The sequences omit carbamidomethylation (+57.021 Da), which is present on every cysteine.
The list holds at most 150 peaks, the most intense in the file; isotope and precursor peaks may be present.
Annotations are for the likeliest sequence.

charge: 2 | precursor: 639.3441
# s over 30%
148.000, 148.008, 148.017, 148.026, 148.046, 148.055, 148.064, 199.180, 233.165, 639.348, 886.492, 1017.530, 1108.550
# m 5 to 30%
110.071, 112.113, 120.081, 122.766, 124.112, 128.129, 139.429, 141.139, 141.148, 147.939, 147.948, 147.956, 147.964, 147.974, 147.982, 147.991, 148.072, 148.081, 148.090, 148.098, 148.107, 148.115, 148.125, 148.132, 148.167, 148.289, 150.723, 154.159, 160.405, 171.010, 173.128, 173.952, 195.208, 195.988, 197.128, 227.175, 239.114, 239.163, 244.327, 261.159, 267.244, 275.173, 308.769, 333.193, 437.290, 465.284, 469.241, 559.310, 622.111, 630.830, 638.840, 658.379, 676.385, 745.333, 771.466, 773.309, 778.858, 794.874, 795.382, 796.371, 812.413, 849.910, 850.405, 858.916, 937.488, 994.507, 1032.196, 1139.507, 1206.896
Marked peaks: 559.310: y5 | 658.379: y6 | 771.466: y7 | 886.492: y8 | 1017.530: y9 | 261.159: b2 | 233.165: a2 | 630.830: precursor-NH3 2+ | 639.348: precursor 2+ | 120.081: Imm-F
Rank 1: FIMDLVSSLSR[Label:13C(6)15N(4)]
How sure: very strong
Alternative assignments: none close
Chemical formula: C50[13C]6H94N10[15N]4O17S; Mass error: +0.9 ppm; Bonds covered: 5 of 10; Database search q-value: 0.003; Organism: Homo sapiens

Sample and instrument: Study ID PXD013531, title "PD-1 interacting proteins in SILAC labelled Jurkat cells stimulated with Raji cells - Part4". This sample is of Homo sapiens origin. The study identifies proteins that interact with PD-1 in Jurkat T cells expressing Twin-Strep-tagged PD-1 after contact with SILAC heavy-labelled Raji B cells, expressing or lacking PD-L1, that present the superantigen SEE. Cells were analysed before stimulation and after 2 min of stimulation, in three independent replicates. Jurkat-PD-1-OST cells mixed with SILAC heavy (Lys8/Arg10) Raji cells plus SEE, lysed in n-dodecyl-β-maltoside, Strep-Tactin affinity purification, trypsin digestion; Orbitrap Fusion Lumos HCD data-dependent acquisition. Conditions of this sample: strain: Jurkat T cells with heavy-labelled Raji B cells; material: PD-1-OST affinity-purified complexes from cell lysate; extract: Strep-Tactin affinity purification. The digesting enzyme was trypsin. Spectra were acquired on Orbitrap Fusion Lumos. The peak lists were processed by MaxQuant, which moves fragments of known charge to their 1+ m/z.